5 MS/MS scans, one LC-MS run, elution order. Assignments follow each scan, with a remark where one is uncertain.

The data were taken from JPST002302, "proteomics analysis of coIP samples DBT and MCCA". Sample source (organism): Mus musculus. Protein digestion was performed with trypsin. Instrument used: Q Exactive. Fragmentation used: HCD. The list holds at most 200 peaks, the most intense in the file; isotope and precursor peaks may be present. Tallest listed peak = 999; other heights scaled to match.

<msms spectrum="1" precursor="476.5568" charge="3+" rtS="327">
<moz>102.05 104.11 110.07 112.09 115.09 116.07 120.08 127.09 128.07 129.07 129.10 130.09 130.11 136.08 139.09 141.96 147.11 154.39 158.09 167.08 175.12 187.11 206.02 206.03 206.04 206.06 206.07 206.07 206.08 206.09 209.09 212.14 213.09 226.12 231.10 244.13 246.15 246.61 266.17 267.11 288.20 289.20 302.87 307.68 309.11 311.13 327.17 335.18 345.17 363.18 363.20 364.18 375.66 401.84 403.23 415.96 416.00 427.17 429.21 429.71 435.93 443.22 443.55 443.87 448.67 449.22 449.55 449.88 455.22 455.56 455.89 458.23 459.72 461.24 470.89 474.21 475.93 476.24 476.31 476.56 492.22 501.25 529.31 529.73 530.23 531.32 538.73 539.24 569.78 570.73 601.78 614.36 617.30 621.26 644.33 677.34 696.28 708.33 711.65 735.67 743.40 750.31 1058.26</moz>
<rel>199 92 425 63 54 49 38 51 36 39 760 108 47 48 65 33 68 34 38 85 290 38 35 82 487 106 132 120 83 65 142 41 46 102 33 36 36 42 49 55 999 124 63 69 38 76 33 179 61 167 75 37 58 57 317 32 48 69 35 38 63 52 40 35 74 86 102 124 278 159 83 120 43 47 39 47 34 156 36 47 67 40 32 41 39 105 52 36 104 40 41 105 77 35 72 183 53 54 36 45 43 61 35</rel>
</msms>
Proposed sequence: KN(-nh3)HEEEM(ox)KDLR
Est. probability: 0.75
Other possibilities: none
Fragment assignments: 102.05 -> immonium E; 110.07 -> immonium H; 112.09 -> immonium R-NH3; 158.09 -> y1-NH3; 175.12 -> y1; 209.09 -> b2-NH3; 226.12 -> b2; 246.61 -> b4(2+); 266.17 -> y4(2+); 288.20 -> y2; 289.20 -> y2 M+1; 311.13 -> b5(2+); 335.18 -> a3; 345.17 -> b3-H2O; 363.18 -> b3; 364.18 -> b3 M+1; 375.66 -> b6(2+); 403.23 -> y3; 455.22 -> parent-CH4SO(3+); 455.56 -> parent-CH4SO(3+) M+1; 455.89 -> parent-CH4SO(3+) M+2; 459.72 -> y7-H2O(2+); 474.21 -> b4-H2O; 476.56 -> parent(3+); 492.22 -> b4; 531.32 -> y4; 569.78 -> y9-CH4SO(2+); 570.73 -> b9(2+); 601.78 -> y9(2+); 614.36 -> y5-CH4SO; 621.26 -> b5; 743.40 -> y6-CH4SO; 750.31 -> b6

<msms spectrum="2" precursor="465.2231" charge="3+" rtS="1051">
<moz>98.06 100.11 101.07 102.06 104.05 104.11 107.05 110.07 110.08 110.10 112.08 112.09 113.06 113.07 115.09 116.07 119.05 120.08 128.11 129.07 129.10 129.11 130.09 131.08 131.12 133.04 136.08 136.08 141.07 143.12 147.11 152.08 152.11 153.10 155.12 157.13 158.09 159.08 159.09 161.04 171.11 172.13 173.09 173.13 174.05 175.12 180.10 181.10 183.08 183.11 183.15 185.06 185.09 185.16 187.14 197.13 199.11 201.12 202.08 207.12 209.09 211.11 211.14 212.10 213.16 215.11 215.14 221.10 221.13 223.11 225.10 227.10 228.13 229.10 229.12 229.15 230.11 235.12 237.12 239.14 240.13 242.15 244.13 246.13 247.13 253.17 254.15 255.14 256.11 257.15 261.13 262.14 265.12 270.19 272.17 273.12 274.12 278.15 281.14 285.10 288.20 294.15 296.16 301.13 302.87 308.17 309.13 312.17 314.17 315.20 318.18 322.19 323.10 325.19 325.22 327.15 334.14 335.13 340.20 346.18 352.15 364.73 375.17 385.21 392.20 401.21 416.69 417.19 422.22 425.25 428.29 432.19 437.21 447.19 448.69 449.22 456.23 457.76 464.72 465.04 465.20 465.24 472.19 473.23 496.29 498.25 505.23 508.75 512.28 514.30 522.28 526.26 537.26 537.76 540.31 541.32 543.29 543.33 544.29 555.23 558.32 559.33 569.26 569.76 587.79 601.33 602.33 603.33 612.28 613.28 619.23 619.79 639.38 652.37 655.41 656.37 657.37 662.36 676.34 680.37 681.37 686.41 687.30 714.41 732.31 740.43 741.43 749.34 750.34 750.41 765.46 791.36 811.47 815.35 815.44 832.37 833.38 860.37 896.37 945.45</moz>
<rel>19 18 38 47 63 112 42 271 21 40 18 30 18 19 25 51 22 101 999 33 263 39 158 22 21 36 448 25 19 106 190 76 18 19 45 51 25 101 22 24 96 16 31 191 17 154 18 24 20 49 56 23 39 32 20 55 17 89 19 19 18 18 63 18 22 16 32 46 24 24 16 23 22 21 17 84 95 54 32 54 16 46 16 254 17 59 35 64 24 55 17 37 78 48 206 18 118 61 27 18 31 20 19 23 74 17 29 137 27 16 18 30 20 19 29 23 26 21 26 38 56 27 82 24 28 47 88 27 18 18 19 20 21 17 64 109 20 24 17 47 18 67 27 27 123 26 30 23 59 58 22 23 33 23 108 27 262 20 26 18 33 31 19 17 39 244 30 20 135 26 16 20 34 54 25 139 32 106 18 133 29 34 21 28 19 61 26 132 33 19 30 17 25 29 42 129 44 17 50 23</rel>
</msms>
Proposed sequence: (ac)-LTGAIM(ox)HYGNMK
Est. probability: 0.85
Other possibilities: none
Modified residues: acetylation on the N-terminus and oxidation on M6
Formula: C60H96N16O18S2
Precursor mass error: -4.0 ppm
Matched intensity: 38%
Source protein: Myosin-6 (Myh6, Q02566)
Fragment assignments: 104.05 -> immonium M; 110.07 -> immonium H; 128.11 -> a1; 129.10 -> y1-H2O; 129.11 -> a1 M+1; 130.09 -> y1-NH3; 136.08 -> immonium Y; 147.11 -> y1; 212.10 -> internal TGA-H2O; 229.15 -> a2; 230.11 -> internal TGA; 239.14 -> b2-H2O; 242.15 -> internal GAI; 257.15 -> b2; 261.13 -> y2-NH3; 278.15 -> y2; 296.16 -> b3-H2O; 314.17 -> b3; 335.13 -> internal YGN; 375.17 -> y6(2+); 385.21 -> b4; 392.20 -> y3; 416.69 -> y7-CH4SO(2+); 417.19 -> y7-CH4SO(2+) M+1; 432.19 -> y4-NH3; 448.69 -> y7(2+); 449.22 -> y4; 472.19 -> internal HYGN; 473.23 -> b8(2+); 505.23 -> y8(2+); 537.26 -> y10-CH4SO(2+); 537.76 -> y10-CH4SO(2+) M+1; 569.26 -> y10(2+); 569.76 -> y10(2+) M+1; 587.79 -> y11-CH4SO(2+); 612.28 -> y5; 613.28 -> y5 M+1; 619.79 -> y11(2+); 732.31 -> y6-NH3; 749.34 -> y6; 750.34 -> y6 M+1; 832.37 -> y7-CH4SO; 833.38 -> y7-CH4SO M+1; 896.37 -> y7; 945.45 -> b8

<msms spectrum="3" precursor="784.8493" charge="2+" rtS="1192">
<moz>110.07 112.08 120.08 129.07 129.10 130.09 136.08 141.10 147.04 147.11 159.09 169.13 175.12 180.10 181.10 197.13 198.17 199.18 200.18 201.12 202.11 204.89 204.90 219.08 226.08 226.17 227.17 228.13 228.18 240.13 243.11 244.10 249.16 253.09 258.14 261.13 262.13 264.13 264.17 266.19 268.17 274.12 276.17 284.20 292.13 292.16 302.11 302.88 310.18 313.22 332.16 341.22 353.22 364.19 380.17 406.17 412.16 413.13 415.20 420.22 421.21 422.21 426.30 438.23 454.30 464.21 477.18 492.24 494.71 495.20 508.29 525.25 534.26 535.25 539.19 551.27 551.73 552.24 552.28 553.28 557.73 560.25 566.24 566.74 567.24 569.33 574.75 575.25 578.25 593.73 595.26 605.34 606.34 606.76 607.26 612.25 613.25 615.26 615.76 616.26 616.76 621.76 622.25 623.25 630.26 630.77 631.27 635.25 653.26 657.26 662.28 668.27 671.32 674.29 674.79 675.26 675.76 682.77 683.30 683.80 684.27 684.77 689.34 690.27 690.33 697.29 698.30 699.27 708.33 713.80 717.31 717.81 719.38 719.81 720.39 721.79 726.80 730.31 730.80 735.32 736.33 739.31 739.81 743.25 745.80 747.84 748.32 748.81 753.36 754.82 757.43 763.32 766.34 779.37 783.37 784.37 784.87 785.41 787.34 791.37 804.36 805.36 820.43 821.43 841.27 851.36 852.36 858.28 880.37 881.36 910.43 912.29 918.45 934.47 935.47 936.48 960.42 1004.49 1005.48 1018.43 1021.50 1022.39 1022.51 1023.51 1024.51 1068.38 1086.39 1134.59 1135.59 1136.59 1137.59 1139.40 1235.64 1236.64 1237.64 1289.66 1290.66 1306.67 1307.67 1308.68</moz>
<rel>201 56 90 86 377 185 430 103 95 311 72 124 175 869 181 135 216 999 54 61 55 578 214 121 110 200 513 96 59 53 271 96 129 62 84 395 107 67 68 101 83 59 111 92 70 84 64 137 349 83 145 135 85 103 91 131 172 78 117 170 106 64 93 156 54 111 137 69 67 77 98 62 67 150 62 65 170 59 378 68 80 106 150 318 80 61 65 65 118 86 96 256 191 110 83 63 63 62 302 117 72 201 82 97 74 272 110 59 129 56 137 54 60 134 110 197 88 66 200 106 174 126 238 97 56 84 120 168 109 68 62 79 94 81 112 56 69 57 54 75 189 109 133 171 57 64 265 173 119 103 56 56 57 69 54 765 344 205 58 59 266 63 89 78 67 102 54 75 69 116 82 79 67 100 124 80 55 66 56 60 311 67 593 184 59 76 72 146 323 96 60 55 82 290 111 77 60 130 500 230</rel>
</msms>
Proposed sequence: LLGSLDIDHNQYK and an iron(III) ion in place of three protons (+52.911 Da), position not fixed by the fragments
Est. probability: 0.90
Other possibilities: none
Fragment assignments: 110.07 -> immonium H; 129.10 -> y1-H2O; 130.09 -> y1-NH3; 136.08 -> immonium Y; 147.11 -> y1; 199.18 -> a2; 200.18 -> a2 M+1; 227.17 -> b2; 228.18 -> b2 M+1; 240.13 -> internal LGS-H2O; 258.14 -> internal LGS; 266.19 -> b3-H2O; 284.20 -> b3; 292.16 -> y2-H2O; 310.18 -> y2; 353.22 -> b4-H2O; 380.17 -> internal HNQ; 406.17 -> internal NQY; 420.22 -> y3-H2O; 421.21 -> y3-NH3; 422.21 -> y3-NH3 M+1; 438.23 -> y3; 495.20 -> internal DHNQ; 534.26 -> y4-H2O; 535.25 -> y4-NH3; 552.28 -> y4; 553.28 -> y4 M+1; 566.24 -> b10(2+); 630.26 -> b11(2+); 689.34 -> y5; 787.34 -> y6-NH3; 804.36 -> y6; 805.36 -> y6 M+1; 852.36 -> a8; 880.37 -> b8

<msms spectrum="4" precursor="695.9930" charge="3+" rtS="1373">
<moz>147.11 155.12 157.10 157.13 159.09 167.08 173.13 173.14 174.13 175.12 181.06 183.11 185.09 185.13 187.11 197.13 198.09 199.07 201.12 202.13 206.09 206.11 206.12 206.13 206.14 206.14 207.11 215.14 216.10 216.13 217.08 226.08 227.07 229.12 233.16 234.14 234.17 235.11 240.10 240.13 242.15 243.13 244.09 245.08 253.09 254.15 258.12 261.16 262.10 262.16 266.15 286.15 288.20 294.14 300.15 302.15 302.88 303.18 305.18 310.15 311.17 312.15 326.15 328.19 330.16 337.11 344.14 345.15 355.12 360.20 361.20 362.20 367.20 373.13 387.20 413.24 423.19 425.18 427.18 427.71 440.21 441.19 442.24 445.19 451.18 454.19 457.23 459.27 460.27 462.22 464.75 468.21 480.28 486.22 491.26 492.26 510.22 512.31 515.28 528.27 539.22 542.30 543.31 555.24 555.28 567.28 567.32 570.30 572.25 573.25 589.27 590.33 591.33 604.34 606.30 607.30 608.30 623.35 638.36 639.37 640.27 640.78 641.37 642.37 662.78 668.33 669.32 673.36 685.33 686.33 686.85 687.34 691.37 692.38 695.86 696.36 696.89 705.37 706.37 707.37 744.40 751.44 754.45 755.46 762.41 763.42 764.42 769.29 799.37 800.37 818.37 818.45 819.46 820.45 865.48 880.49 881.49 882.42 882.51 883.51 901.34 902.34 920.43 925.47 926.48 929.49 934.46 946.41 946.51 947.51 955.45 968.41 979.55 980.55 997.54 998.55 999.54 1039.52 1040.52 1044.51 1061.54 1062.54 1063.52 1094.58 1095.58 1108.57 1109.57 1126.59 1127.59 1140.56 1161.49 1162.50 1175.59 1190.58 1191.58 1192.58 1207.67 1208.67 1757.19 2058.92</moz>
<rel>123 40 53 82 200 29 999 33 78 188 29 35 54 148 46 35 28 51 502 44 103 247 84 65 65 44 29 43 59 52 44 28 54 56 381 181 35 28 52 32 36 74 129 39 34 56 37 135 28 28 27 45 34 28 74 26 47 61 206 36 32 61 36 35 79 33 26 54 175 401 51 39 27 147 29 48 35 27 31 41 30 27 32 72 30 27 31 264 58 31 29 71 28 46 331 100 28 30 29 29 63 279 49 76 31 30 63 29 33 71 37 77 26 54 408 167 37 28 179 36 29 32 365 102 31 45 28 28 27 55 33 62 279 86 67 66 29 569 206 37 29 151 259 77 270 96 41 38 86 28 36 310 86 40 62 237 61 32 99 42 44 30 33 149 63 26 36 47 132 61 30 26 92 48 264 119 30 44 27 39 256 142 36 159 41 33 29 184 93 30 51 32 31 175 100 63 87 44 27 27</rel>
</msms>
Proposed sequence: LFTAHNN(deam)M(ox)TNYATVWASK
Est. probability: 0.55
Other possibilities: LFTAHN(deam)NM(ox)TNYATVWASK (0.45)
The doubt is over which residue is modified.
Source protein: ATP-dependent RNA helicase A (Dhx9, O70133)
Fragment assignments for the leading candidate: 147.11 -> y1; 159.09 -> immonium W; 216.13 -> y2-H2O; 233.16 -> a2; 234.14 -> y2; 234.17 -> a2 M+1; 261.16 -> b2; 262.16 -> b2 M+1; 305.18 -> y3; 310.15 -> internal TAH; 345.15 -> internal WAS; 387.20 -> internal TVW; 491.26 -> y4; 492.26 -> y4 M+1; 542.30 -> a5; 543.31 -> a5 M+1; 570.30 -> b5; 572.25 -> b10-H2O(2+); 590.33 -> y5; 591.33 -> y5 M+1; 662.78 -> b11(2+); 673.36 -> y6-H2O; 691.37 -> y6; 692.38 -> y6 M+1; 744.40 -> y7-H2O; 762.41 -> y7; 763.42 -> y7 M+1; 764.42 -> y7 M+2; 799.37 -> b7; 800.37 -> b7 M+1; 925.47 -> y8; 926.48 -> y8 M+1; 946.41 -> b8; 1039.52 -> y9; 1040.52 -> y9 M+1; 1140.56 -> y10; 1161.49 -> b10; 1162.50 -> b10 M+1

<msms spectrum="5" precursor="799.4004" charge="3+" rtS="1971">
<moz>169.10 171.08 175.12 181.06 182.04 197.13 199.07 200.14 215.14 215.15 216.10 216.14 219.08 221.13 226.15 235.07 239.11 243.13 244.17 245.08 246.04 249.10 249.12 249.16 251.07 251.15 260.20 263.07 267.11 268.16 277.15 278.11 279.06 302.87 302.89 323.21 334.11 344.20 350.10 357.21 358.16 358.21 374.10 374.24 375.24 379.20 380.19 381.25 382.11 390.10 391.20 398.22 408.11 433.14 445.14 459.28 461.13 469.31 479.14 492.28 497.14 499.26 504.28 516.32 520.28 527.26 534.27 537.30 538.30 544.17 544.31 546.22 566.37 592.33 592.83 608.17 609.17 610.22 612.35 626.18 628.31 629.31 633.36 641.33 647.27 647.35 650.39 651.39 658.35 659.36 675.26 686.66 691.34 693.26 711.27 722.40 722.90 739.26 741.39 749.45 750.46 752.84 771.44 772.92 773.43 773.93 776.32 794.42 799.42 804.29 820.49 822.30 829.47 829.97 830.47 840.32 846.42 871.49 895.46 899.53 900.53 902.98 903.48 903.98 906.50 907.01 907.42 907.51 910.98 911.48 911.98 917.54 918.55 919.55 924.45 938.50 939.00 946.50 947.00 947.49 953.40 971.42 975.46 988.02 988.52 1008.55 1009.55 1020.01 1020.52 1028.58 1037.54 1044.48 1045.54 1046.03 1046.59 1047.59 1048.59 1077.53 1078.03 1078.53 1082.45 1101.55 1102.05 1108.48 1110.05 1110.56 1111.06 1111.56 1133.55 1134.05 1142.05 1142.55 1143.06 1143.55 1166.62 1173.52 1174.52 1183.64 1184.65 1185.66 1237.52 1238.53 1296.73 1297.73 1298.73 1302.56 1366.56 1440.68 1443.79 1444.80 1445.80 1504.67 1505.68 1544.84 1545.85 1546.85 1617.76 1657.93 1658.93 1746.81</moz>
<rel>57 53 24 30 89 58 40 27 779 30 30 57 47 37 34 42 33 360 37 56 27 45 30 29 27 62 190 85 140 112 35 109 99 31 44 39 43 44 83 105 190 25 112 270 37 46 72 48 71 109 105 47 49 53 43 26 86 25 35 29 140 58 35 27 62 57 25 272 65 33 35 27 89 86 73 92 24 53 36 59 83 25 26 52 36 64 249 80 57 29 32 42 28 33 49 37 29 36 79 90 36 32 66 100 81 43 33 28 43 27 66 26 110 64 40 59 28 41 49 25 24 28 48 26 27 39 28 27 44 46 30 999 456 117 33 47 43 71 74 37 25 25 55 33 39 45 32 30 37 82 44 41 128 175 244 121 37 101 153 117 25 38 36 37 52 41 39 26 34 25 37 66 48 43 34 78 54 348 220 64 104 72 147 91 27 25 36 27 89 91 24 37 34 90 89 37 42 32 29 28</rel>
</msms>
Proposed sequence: IEDM(ox)AM(diox)LTFLHEPAVLYNLK
Est. probability: 0.90
Other possibilities: none
Modified residues: oxidation on M4 and dioxidation on M6
Formula: C108H170N24O33S2
Precursor mass error: -0.4 ppm
Matched intensity: 71%
Fragment assignments: 169.10 -> internal PA; 215.14 -> a2; 216.14 -> a2 M+1; 219.08 -> internal M(ox)A; 221.13 -> internal TF-CO; 235.07 -> internal AM(diox); 239.11 -> internal HE-CO; 243.13 -> b2; 245.08 -> internal ED; 249.10 -> internal HE-H2O; 249.12 -> internal TF; 249.16 -> internal LY-CO; 251.15 -> internal LH; 260.20 -> y2; 263.07 -> internal DM(ox); 267.11 -> internal HE; 268.16 -> internal PAV; 277.15 -> internal LY; 278.11 -> internal YN; 334.11 -> internal DM(ox)A; 357.21 -> y3-NH3; 358.16 -> b3; 358.21 -> y3-NH3 M+1; 374.24 -> y3; 375.24 -> y3 M+1; 380.19 -> internal LHE; 381.25 -> internal PAVL; 382.11 -> internal M(ox)AM(diox); 391.20 -> internal LYN; 398.22 -> internal FLH; 459.28 -> y8(2+); 497.14 -> internal DM(ox)AM(diox); 499.26 -> internal TFLH; 504.28 -> internal LYNL; 520.28 -> y4-NH3; 527.26 -> internal FLHE; 537.30 -> y4; 538.30 -> y4 M+1; 544.31 -> internal PAVLY; 592.33 -> y10(2+); 592.83 -> y10(2+) M+1; 633.36 -> y5-NH3; 650.39 -> y5; 651.39 -> y5 M+1; 658.35 -> internal PAVLYN; 659.36 -> internal PAVLYN M+1; 675.26 -> b6-CH4SO; 711.27 -> a6; 722.40 -> y12(2+); 722.90 -> y12(2+) M+1; 739.26 -> b6; 749.45 -> y6; 750.46 -> y6 M+1; 772.92 -> y13(2+); 773.43 -> y13(2+) M+1; 773.93 -> y13(2+) M+2; 820.49 -> y7; 829.47 -> y14(2+); 829.97 -> y14(2+) M+1; 830.47 -> y14(2+) M+2; 910.98 -> y15(2+); 911.48 -> y15(2+) M+1; 911.98 -> y15(2+) M+2; 917.54 -> y8; 918.55 -> y8 M+1; 919.55 -> y8 M+2; 946.50 -> y16(2+); 947.00 -> y16(2+) M+1; 953.40 -> b8; 988.02 -> y17-CH4SO(2+); 988.52 -> y17-CH4SO(2+) M+1; 1020.01 -> y17(2+); 1028.58 -> y9-H2O; 1045.54 -> y18-CH4SO(2+); 1046.03 -> y18-CH4SO(2+) M+1; 1046.59 -> y9; 1047.59 -> y9 M+1; 1048.59 -> y9 M+2; 1077.53 -> y18(2+); 1078.03 -> y18(2+) M+1; 1078.53 -> y18(2+) M+2; 1082.45 -> b9-H2O; 1110.05 -> y19-CH4SO(2+); 1110.56 -> y19-CH4SO(2+) M+1; 1111.06 -> y19-CH4SO(2+) M+2; 1111.56 -> y19-CH4SO(2+) M+3; 1142.05 -> y19(2+); 1142.55 -> y19(2+) M+1; 1143.06 -> y19(2+) M+2; 1143.55 -> y19(2+) M+3; 1166.62 -> y10-NH3; 1183.64 -> y10; 1184.65 -> y10 M+1; 1185.66 -> y10 M+2; 1296.73 -> y11; 1297.73 -> y11 M+1; 1298.73 -> y11 M+2; 1443.79 -> y12; 1444.80 -> y12 M+1; 1445.80 -> y12 M+2; 1544.84 -> y13; 1545.85 -> y13 M+1; 1546.85 -> y13 M+2; 1657.93 -> y14; 1658.93 -> y14 M+1; 1746.81 -> b15